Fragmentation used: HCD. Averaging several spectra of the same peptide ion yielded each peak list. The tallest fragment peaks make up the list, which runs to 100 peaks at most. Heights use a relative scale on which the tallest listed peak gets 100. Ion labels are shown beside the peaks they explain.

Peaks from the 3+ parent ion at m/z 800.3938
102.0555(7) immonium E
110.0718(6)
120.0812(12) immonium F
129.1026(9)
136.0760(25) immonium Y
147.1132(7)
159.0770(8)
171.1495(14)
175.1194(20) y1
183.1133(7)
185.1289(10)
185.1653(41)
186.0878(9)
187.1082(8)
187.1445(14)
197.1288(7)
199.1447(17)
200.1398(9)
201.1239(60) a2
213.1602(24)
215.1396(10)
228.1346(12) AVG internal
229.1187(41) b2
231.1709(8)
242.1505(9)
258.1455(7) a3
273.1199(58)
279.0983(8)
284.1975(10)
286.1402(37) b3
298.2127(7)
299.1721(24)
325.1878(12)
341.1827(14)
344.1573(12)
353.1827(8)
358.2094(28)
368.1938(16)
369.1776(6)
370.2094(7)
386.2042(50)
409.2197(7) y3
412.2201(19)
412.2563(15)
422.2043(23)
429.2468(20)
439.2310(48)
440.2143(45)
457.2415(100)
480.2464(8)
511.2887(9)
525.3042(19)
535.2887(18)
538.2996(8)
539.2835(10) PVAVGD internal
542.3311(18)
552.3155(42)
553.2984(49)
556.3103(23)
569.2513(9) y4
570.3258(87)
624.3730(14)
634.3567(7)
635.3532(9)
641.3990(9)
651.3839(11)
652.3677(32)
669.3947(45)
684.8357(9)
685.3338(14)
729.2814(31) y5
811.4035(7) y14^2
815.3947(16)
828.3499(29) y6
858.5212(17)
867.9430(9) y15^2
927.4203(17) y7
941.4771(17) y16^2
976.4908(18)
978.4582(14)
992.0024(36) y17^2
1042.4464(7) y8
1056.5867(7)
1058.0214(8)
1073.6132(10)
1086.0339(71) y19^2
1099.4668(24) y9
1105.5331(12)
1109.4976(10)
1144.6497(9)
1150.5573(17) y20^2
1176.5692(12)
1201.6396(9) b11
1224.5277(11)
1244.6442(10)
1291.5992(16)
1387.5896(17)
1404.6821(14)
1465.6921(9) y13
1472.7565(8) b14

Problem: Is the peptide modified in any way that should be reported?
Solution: Yes, modified as follows: carbamidomethylation on C17 and carbamidomethylation on C18.

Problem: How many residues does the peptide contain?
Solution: It contains 21 residues.

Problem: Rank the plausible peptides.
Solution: VEGMTFLRPVAVGDVVC[Carbamidomethyl]C[Carbamidomethyl]YAR
Confidence: confident